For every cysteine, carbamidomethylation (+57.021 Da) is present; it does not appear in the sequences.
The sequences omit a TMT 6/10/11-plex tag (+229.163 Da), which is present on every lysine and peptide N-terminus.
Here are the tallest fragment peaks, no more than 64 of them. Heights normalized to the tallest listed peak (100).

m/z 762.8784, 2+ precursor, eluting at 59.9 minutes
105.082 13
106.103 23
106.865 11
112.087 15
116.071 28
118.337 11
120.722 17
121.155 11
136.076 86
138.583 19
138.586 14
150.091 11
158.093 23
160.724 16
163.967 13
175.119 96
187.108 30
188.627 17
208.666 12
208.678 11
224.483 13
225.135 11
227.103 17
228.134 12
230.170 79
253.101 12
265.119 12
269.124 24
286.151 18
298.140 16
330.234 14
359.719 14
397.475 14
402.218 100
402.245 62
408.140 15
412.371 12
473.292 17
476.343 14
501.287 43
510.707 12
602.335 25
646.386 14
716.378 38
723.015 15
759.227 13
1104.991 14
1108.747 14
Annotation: 175.119 (y1) | 402.245 (y3) | 402.218 (b2) | 501.287 (b3) | 602.335 (b4) | 716.378 (b5) | 158.093 (y1-NH3) | 286.151 (y2-NH3) | 473.292 (a3) | 228.134 (VQ internal) | 408.140 (YED internal) | 112.087 (R-NH3 immonium) | 136.076 (Y immonium) | 230.170 (intact tag)
Likeliest peptide: GDVTNYEDVQR (confidence 0.99)
Monoisotopic mass: 1523.7419 Da
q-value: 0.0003
Precursor neutral mass: 1523.742 Da
Order taken from the database: G1-D2, Y6-D8, V9-Q10

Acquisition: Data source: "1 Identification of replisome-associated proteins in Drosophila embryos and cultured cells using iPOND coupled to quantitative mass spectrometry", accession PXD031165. Biological source: Drosophila melanogaster. Sample details: material: whole embryos; time: 3-5 h after egg laying (post-MZT); extract: iPOND streptavidin pull-down of EdU-labelled nascent chromatin; multiplexed conditions: EdU pulse and thymidine chase replicates. Protein digestion was performed with trypsin. Fragmentation by HCD.